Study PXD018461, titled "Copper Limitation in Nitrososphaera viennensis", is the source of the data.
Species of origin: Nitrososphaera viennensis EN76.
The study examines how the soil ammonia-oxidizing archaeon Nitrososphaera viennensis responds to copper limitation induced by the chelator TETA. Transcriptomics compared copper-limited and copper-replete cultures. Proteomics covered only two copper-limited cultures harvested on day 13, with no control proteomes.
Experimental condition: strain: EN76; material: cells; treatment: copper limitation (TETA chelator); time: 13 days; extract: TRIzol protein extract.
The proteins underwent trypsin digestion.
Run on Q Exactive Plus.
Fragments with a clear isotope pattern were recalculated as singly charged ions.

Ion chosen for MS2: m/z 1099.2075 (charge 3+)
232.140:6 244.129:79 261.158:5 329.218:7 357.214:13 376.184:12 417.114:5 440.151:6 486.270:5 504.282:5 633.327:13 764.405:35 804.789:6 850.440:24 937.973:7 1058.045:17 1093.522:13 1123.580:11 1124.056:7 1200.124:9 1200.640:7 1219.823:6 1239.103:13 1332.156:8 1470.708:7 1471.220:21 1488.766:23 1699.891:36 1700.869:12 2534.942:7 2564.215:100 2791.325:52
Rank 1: TAALFEVSC(cam)AMGALSSPNPGIKDVDNLASFGR (0.90)
Modified residues: carbamidomethylation on C9 | Formula: C142H227N39O47S2 | Theoretical neutral mass: 3294.6013 Da | Error: -0.2 ppm | Matched intensity: 74% | Backbone bonds with an ion: 13 of 31 | Protein match: Geranylgeranyl pyrophosphate synthase (gds, A0A060HP95) | Protein positions: 181-212 | Species: Nitrososphaera viennensis | Residues the ladder does not order: T1-A3, C9-A10, G12-S16, P17-N18, P19-K22, D23-D25, N26-F30, G31-R32
Fragment assignments:
232.140 → y2
244.129 → b3
261.158 → int LF
329.218 → a4
357.214 → b4
376.184 → int FEV
486.270 → b5-H2O
504.282 → b5
633.327 → b6
764.405 → y7
850.440 → y16^2
1058.045 → y21^2
1093.522 → y10
1123.580 → y22^2
1239.103 → y24^2
1332.156 → y26^2
1488.766 → y14
1699.891 → y16
2564.215 → y25